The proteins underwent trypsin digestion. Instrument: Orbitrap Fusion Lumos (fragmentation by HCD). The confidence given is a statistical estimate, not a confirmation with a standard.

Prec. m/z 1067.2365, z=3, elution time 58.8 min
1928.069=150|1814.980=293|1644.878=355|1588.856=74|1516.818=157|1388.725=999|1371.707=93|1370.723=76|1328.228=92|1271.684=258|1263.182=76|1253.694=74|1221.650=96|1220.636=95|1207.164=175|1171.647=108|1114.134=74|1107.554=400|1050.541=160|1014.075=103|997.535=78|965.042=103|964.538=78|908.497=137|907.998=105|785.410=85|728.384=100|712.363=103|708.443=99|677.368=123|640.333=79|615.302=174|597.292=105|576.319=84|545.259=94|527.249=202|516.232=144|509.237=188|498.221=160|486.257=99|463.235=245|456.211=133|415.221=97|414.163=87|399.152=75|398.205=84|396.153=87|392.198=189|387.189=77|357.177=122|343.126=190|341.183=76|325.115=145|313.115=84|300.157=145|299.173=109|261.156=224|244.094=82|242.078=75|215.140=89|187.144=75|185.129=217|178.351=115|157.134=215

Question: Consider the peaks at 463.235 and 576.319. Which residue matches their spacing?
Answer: The residue mass of leucine or isoleucine (L/I) is 113.084, which matches the gap of 113.084.

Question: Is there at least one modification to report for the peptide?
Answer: None.

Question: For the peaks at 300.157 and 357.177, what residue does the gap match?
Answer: The gap amounts to 57.020; the matching residue is glycine (G) at residue mass 57.021.

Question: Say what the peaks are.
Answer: 1388.725 -> y13; 1107.554 -> y10; 1644.878 -> y16; 1814.980 -> y18; 1271.684 -> y25++; 463.235 -> y4; 261.156 -> y2; 185.129 -> b2; 157.134 -> a2; 527.249 -> b6-H2O; 392.198 -> y3; 1207.164 -> y24++; 1050.541 -> y9; 1516.818 -> y14; 1928.069 -> y19; 300.157 -> b3; 908.497 -> y18++ isotope; 677.368 -> y6; 357.177 -> b4; 299.173 -> internal GIGA; 1171.647 -> y23++; 907.998 -> y18++; 965.042 -> y19++ isotope; 1014.075 -> y20++; 415.221 -> internal TIEA; 1221.650 -> y11 isotope; 1220.636 -> y11; 545.259 -> b6; 1371.707 -> y13-NH3; 1328.228 -> y26++; 215.140 -> internal TI; 576.319 -> y5; 244.094 -> internal ADG; 640.333 -> b7-H2O; 964.538 -> y19++; 387.189 -> internal ADTV; 1263.182 -> y25-NH3++; 1370.723 -> y13-H2O; 187.144 -> internal TI-CO; 1114.134 -> y22++

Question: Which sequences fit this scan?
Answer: LADGSTIEADTVVIGIGAKPAIGPFETLAMNK, 99%

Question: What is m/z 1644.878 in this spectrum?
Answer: m/z 1644.878 = y16; the last 16 residues (GAKPAIGPFETLAMNK), charge 1+.

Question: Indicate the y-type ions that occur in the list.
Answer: y2, y3, y4, y5, y6, y9, y10, y11, y13, y14, y16, y18, y19, y20, y22, y23, y24, y25 and y26.

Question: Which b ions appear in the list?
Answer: b2, b3, b4 and b6.